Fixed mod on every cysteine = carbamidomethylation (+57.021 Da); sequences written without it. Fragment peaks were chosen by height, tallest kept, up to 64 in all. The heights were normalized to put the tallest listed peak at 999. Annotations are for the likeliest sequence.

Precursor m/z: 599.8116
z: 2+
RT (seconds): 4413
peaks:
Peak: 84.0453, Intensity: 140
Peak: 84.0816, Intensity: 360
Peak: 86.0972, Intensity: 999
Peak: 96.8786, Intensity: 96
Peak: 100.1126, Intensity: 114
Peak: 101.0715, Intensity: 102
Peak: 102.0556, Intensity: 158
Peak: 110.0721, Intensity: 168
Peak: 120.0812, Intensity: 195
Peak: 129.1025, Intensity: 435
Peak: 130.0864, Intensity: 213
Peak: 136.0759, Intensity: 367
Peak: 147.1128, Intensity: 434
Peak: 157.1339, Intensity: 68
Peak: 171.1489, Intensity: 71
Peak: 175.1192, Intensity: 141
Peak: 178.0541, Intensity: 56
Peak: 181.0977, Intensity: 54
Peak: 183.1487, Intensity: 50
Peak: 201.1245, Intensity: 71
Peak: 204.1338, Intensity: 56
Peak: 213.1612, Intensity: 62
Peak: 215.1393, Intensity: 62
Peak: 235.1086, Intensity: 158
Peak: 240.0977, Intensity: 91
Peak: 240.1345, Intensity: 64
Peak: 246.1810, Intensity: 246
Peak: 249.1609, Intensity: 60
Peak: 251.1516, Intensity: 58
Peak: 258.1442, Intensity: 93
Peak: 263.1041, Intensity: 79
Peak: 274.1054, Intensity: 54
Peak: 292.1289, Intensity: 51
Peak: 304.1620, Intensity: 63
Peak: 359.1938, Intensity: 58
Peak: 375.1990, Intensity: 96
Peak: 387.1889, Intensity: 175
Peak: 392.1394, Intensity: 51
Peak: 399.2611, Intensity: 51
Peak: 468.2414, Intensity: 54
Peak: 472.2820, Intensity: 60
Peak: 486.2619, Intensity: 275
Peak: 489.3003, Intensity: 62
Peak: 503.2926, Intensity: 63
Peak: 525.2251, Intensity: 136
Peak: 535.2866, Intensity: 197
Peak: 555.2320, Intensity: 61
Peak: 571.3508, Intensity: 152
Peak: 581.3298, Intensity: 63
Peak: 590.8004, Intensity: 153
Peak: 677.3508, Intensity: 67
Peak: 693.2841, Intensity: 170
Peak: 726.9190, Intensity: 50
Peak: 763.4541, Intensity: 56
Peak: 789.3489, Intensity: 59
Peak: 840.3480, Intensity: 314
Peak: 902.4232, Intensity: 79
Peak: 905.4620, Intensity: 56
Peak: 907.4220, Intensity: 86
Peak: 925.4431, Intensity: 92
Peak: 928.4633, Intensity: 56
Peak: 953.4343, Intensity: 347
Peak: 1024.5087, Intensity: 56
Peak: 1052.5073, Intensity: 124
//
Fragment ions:
y1 +K 147.11
y2 +V 246.18
y8(2+) 535.29
b5 693.28
b6 +F 840.35
b7 +I 953.43
b8 +V 1052.51
y1-H2O 129.10
y1-NH3 130.09
a1 102.06
a7 925.44
a8 1024.51
p-H2O(2+) 590.80
IV internal 213.16
DF-CO internal 235.11
DF internal 263.10
E-H2O immonium 84.05
K-NH3 immonium 84.08
L/I immonium 86.10
F immonium 120.08
Y immonium 136.08
Best hit: EYREDFIVK
Conf.: probable
Modified residues: none
Chemical formula: C55H83N13O17
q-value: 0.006
Species: Saccharomyces cerevisiae
Precursor neutral mass: 1197.609 Da

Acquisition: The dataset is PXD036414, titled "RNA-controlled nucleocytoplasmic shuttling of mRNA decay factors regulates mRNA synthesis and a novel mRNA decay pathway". Sample organism: Saccharomyces cerevisiae. Conditions of this sample: treatment: anti-FLAG pull-down (bait Xrn1-FLAG); extract: SDS-PAGE in-gel tryptic digest. The protease used was trypsin. Precursors were fragmented using HCD; instrument: Q Exactive.